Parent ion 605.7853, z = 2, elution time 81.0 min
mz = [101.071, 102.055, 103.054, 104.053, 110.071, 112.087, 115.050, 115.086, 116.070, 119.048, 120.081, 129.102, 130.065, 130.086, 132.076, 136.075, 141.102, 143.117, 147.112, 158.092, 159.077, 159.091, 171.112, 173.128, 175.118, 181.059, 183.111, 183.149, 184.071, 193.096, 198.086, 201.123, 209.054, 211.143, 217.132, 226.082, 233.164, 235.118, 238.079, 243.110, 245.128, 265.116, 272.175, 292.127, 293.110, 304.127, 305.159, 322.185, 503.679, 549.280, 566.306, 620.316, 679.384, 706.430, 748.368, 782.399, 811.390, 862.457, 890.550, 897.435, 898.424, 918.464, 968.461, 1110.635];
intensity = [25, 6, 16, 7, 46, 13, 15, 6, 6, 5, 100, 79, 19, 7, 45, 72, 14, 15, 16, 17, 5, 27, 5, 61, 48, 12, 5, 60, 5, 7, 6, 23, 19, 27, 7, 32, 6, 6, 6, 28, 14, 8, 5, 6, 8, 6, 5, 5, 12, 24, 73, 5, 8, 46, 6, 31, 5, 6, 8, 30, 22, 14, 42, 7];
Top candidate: NQADCIPFFR
P(correct): 99%
PTMs: none | Elemental formula: C54H79N15O15S | Calculated mass: 1209.5601 Da | Precursor mass error: -3.3 ppm | Cleavages seen: 7 of 9 | Protein match: Myeloperoxidase (MPO, P05164) | Protein positions: 305-314 | Taxon: Homo sapiens | Precursor neutral mass: 1209.556 Da | Order taken from the database: N1-Q2, P7-F8
Matched peaks: 120.081 [imm(F)], 566.306 [y4], 175.118 [y1], 968.461 [y8], 226.082 [b2-NH3], 782.399 [y6], 897.435 [y7], 243.110 [b2], 101.071 [imm(Q)], 549.280 [y4-NH3], 158.092 [y1-NH3], 112.087 [imm(R-NH3)], 679.384 [y5], 305.159 [y2-NH3], 322.185 [y2]

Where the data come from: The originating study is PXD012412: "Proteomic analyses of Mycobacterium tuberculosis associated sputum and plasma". Species listed for the study: Mycobacterium tuberculosis and Homo sapiens. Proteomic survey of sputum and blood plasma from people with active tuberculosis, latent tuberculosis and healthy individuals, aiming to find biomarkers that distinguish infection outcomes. The sample: extract: FASP tryptic digest. The protease used was trypsin. These are HCD spectra acquired on Q Exactive.